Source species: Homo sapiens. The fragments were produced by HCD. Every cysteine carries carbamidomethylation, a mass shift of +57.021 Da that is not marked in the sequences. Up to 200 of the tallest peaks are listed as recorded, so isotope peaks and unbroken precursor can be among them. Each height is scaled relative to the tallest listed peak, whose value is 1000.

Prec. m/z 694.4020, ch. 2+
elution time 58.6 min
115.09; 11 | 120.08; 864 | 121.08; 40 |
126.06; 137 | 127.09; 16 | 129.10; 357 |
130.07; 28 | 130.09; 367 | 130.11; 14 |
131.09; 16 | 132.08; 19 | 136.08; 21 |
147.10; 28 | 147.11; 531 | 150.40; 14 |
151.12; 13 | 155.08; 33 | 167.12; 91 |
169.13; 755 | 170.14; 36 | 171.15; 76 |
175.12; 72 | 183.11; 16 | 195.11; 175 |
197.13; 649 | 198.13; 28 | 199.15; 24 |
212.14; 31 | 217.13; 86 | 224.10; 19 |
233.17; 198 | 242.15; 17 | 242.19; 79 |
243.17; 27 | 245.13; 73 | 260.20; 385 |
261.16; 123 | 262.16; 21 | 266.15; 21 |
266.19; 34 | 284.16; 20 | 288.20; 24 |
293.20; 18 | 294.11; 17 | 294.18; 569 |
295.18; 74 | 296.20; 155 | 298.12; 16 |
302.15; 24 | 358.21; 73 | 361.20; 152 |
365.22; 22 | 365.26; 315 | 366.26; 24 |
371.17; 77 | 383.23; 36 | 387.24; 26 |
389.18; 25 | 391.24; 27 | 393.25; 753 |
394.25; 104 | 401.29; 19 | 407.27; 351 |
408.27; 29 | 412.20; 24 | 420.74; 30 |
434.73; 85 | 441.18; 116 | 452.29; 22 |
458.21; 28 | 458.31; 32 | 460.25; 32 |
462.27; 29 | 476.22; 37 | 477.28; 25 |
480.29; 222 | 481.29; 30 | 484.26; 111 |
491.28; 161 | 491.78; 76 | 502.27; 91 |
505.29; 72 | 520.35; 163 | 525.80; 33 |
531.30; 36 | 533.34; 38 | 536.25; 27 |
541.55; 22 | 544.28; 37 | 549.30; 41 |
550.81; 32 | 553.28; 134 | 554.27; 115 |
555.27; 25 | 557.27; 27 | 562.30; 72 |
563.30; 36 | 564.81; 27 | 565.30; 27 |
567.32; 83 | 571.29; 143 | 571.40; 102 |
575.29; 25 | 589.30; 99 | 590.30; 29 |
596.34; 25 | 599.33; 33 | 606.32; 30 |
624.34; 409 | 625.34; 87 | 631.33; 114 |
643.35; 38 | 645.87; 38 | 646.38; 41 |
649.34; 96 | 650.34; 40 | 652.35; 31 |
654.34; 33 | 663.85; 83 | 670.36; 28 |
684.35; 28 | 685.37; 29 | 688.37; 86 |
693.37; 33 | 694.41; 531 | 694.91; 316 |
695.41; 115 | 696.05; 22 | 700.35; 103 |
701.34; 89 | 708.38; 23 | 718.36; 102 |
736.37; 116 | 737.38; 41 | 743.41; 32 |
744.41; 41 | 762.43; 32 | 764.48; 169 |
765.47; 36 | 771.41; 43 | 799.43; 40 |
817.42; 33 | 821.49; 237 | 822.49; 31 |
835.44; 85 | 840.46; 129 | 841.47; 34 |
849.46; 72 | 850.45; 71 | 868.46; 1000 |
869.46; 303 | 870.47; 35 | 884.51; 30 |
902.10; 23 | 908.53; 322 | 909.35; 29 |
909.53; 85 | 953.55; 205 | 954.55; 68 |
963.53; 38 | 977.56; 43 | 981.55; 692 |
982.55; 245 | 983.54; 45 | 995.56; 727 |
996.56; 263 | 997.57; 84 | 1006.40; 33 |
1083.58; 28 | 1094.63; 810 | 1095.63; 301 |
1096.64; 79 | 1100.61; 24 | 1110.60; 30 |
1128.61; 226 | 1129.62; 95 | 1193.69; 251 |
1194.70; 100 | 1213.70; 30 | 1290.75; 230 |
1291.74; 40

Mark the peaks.
147.11 y1, 260.20 y2, 407.27 y3, 520.35 y4, 764.48 y6, 821.49 y7, 908.53 y8, 995.56 y9, 1094.63 y10, 1193.69 y11, 1290.75 y12, 645.87 y12++, 195.11 b2, 294.18 b3, 393.25 b4, 480.29 b5, 567.32 b6, 624.34 b7, 868.46 b9, 981.55 b10, 1128.61 b11, 129.10 y1-H2O, 130.09 y1-NH3, 242.19 y2-H2O, 243.17 y2-NH3, 977.56 y9-H2O, 462.27 b5-H2O, 549.30 b6-H2O, 606.32 b7-H2O, 850.45 b9-H2O, 963.53 b10-H2O, 1110.60 b11-H2O, 167.12 a2, 266.19 a3, 365.26 a4, 452.29 a5, 596.34 a7, 840.46 a9, 953.55 a10, 694.41 precursor++, 127.09 int(GP-CO), 155.08 int(GP), 169.13 int(PV-CO), 171.15 int(VV-CO), 197.13 int(PV), 199.15 int(VV), 217.13 int(PF-CO), 233.17 int(FL-CO), 245.13 int(PF), 261.16 int(FL), 296.20 int(PVV), 302.15 int(GPF), 358.21 int(PFL), 383.23 int(PVVS), 389.18 int(SGPF), 505.29 int(PFLF), 120.08 immonium F, 121.08 immonium F isotope, 130.11 y1-H2O isotope, 131.09 y1-NH3 isotope, 170.14 int(PV-CO) isotope, 198.13 int(PV) isotope, 295.18 b3 isotope, 366.26 a4 isotope, 394.25 b4 isotope, 408.27 y3 isotope, 481.29 b5 isotope, 625.34 b7 isotope, 646.38 y12++ isotope, 694.91 precursor++ isotope, 695.41 precursor++ 2nd isotope, 822.49 y7 isotope, 841.47 a9 isotope, 869.46 b9 isotope, 870.47 b9 2nd isotope, 909.53 y8 isotope, 954.55 a10 isotope, 982.55 b10 isotope, 983.54 b10 2nd isotope, 996.56 y9 isotope, 997.57 y9 2nd isotope, 1095.63 y10 isotope, 1129.62 b11 isotope, 1194.70 y11 isotope

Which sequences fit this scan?
- PPVVSSGPFLFIK, high, 90%